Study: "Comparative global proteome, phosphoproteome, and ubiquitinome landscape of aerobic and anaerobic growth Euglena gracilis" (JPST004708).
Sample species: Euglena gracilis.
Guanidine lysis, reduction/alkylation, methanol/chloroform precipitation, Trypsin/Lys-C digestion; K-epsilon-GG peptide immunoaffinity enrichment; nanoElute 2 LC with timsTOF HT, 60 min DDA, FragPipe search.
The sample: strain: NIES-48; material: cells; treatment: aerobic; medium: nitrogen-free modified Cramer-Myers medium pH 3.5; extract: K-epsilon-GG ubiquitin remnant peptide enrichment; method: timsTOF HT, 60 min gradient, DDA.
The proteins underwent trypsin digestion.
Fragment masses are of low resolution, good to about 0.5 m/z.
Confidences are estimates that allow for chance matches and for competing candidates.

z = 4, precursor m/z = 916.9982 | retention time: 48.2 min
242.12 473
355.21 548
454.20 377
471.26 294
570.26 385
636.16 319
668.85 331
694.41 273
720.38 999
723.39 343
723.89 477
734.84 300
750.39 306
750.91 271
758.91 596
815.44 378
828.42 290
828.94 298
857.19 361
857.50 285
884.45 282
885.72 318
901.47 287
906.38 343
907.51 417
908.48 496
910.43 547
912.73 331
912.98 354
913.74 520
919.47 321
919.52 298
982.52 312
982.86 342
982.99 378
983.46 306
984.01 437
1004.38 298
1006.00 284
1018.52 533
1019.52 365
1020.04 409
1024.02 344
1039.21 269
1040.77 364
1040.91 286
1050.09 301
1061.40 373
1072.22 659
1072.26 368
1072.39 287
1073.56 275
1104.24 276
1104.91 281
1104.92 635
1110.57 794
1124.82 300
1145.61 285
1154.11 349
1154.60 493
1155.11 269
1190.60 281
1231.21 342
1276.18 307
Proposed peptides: {"AGIIVHEPTVVNKSAIAFTVEGFRDTLAQPAVADK": "90%"}
PTMs: none
Molecular formula: C165H266N44O50
Precursor error: +0.3 ppm
Explained intensity: 26%
Bonds covered: 9 of 34
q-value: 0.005
Annotated peaks:
720.38: b7
1110.57: y21 2+
758.91: b15 2+
355.21: b4
1018.52: y19 2+
1154.60: y22 2+
242.12: b3
815.44: b16 2+
982.99: y18 2+
454.20: b5
723.39: b14 2+
1104.24: y31 3+